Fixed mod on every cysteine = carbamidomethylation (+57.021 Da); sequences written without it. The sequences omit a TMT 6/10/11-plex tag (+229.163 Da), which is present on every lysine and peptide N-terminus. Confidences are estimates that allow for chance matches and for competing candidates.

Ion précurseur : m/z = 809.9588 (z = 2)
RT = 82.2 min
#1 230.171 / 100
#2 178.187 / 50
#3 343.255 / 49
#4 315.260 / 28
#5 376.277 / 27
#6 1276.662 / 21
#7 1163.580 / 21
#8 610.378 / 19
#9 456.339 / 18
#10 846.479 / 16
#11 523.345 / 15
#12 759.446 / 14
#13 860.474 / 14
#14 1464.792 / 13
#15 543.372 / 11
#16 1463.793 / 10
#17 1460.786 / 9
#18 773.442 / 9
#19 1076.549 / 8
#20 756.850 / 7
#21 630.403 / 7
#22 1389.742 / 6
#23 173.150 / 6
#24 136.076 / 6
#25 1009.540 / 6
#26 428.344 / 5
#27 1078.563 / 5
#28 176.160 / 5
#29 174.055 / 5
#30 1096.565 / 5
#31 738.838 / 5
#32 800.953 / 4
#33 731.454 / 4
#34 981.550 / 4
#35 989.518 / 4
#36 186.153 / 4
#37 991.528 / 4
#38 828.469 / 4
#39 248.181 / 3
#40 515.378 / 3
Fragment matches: y1 = 376.28, y2 = 523.35, y3 = 610.38, y4 = 773.44, y5 = 860.47, y6 = 989.52, y7 = 1076.55, y8 = 1163.58, y9 = 1276.66, b1 = 343.26, b2 = 456.34, b3 = 543.37, b4 = 630.40, b5 = 759.45, b6 = 846.48, b7 = 1009.54, b8 = 1096.57, b6-H2O = 828.47, b7-H2O = 991.53, b8-H2O = 1078.56, a1 = 315.26, a2 = 428.34, a3 = 515.38, a5 = 731.45, a7 = 981.55, p-H2O^2 = 800.95, Imm-Y = 136.08, tag ion = 230.17
Peptide: IISSESYSFK, 0.99
Modifications: only the fixed ones
Theoretical neutral mass: 1617.9020 Da
Precursor error: +0.7 ppm
Explained intensity: 78%
Backbone bonds with an ion: 9 of 9
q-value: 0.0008
Protein's organism: Homo sapiens
Specificity: one end was not made by the enzyme
Stretches of unproven order: none

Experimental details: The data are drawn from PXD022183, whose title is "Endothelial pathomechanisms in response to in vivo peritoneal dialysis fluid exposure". The sample was sourced from Homo sapiens. Micro-dissected arteriolar rings lysed in urea/thiourea/CHAPS buffer, FASP tryptic digestion, TMT 10-plex labelling, pooled, high-pH reverse-phase offline fractionation, low-pH nano-LC-MS/MS with data-dependent top-15 HCD on Orbitrap. The enzyme used for digestion was trypsin. MS2 spectra: HCD, acquired on Q Exactive.